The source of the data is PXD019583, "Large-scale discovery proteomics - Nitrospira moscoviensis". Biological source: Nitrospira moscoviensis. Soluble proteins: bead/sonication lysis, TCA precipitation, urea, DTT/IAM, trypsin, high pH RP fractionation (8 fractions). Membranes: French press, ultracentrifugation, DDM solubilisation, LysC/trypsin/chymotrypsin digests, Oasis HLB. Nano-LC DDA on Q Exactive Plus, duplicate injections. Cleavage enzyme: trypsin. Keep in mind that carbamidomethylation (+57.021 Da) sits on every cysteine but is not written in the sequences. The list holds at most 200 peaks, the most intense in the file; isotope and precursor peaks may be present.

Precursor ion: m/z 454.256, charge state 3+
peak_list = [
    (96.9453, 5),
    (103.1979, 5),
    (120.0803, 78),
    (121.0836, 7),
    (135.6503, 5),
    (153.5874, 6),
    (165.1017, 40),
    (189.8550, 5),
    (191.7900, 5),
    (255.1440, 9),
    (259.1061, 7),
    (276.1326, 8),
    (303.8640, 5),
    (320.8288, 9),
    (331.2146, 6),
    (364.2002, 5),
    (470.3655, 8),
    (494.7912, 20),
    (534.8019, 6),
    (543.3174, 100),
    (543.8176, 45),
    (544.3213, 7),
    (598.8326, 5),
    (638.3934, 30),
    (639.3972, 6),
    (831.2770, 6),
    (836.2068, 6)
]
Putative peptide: FQPGHRPVVAPR
Posterior probability: 90%
Modified residues: none
Elemental formula: C62H97N21O14
Monoisotopic mass: 1359.7524 Da
Matched intensity: 74%
Bonds covered: 3 of 11
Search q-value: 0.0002
Protein match: Putative Universal stress protein (NITMOv2_3828, A0A0K2GHW2)
Location: 299-310
Species: Nitrospira moscoviensis
Neutral mass: 1359.746 Da
Peak labels: y10²⁺ 543.3174, immonium F 120.0803, y10²⁺ iso1 543.8176, y6 638.3934, y9²⁺ 494.7912, y2-NH3 255.1440, b2 276.1326, immonium F iso1 121.0836, b2-NH3 259.1061, y10²⁺ iso2 544.3213, y10-NH3²⁺ 534.8019, y6 iso1 639.3972, y11-NH3²⁺ 598.8326